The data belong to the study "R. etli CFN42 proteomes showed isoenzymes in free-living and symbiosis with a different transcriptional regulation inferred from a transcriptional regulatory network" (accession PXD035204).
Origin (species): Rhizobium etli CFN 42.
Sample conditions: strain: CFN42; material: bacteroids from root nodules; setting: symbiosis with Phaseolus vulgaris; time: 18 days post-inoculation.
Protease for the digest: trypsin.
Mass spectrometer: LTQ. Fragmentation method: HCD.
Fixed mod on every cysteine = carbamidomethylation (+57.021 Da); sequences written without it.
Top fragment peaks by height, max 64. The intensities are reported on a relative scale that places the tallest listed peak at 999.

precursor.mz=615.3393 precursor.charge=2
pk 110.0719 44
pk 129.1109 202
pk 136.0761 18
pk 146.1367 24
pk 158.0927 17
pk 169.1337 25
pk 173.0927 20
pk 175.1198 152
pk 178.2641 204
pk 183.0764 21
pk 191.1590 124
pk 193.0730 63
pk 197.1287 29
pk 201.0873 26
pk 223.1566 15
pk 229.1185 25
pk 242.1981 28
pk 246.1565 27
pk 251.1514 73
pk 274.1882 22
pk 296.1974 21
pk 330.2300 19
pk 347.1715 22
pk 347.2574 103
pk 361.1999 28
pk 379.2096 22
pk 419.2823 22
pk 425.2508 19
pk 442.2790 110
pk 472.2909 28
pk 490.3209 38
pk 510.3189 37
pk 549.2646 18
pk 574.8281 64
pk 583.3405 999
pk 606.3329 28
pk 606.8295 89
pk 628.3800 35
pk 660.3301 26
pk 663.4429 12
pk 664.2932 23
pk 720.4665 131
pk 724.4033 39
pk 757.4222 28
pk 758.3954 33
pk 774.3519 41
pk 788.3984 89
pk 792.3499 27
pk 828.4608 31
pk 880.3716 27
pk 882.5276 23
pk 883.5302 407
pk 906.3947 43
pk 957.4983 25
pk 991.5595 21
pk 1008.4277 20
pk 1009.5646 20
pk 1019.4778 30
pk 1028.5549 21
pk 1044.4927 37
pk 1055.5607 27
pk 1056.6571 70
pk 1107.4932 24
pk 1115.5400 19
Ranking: {"RIM[Oxidation]ELEPAVR": "probable"}
Mods: oxidation on M3 | Theoretical neutral mass: 1228.6598 Da | Matched intensity: 39% | Bond coverage: 3 of 9 | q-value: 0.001 | Order taken from the database: R1-E6, P7-A8
Interpreted peaks: {"y1": 175.1198, "y2": 274.1882, "y4": 442.2790, "b6": 788.3984, "b9": 1055.5607, "y1-NH3": 158.0927, "y4-NH3": 425.2508, "b6-CH4SO": 724.4033, "b9-CH4SO": 991.5595, "a2": 242.1981, "prec-CH4SO++": 583.3405, "prec-H2O++": 606.3329, "prec-NH3++": 606.8295}